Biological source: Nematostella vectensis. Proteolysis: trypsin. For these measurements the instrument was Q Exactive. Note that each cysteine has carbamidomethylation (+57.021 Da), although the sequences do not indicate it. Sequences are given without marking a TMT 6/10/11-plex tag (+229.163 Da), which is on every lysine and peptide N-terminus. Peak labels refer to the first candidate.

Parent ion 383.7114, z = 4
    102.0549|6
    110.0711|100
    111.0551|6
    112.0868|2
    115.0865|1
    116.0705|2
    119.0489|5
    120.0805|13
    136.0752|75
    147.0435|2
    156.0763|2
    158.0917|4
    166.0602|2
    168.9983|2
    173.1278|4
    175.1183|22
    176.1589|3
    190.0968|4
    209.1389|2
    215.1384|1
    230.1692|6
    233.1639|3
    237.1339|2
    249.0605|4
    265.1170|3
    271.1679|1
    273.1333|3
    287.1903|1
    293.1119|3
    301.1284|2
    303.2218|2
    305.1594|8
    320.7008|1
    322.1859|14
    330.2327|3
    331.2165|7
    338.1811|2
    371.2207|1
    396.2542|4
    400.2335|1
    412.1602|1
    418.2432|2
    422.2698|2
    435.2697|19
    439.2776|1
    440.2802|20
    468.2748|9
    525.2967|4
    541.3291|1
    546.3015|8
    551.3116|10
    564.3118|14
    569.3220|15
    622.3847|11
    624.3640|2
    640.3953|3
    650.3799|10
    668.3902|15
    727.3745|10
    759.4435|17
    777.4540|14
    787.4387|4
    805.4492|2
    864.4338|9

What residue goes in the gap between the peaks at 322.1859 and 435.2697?
gap=113.0838; residue=leucine or isoleucine (L/I); residue mass=113.0841

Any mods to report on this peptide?
None.

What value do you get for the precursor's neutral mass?
By the relation M = (m/z − 1.00728) × 4, M is 1530.816 Da.

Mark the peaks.
y(1) +R (175.12), y(2) +F (322.19), y(3) +L (435.27), y(4) +E (564.31), y(5) +Y (727.37), y(6) +H (864.43), b(1) +T (331.22), b(2) +H (468.27), b(3) +T (569.32), b(4) +V (668.39), b(5) +H (805.45), y(1)-NH3 (158.09), y(2)-NH3 (305.16), y(3)-NH3 (418.24), y(4)-H2O (546.30), b(3)-H2O (551.31), b(4)-H2O (650.38), b(5)-H2O (787.44), a(1) (303.22), a(2) (440.28), a(3) (541.33), a(4) (640.40), a(5) (777.45), int(VH-CO) (209.14), int(VH) (237.13), int(YE-CO) (265.12), int(HY-CO) (273.13), int(YE) (293.11), int(HY) (301.13), int(HTV) (338.18), imm(E) (102.05), imm(H) (110.07), imm(R-NH3) (112.09), imm(F) (120.08), imm(Y) (136.08), intact tag (230.17)

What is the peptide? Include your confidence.
THTVHYELFR [confident]

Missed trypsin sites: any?
Missed cleavages: none.

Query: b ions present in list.
b1, b2, b3, b4 and b5.

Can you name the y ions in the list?
y1, y2, y3, y4, y5 and y6.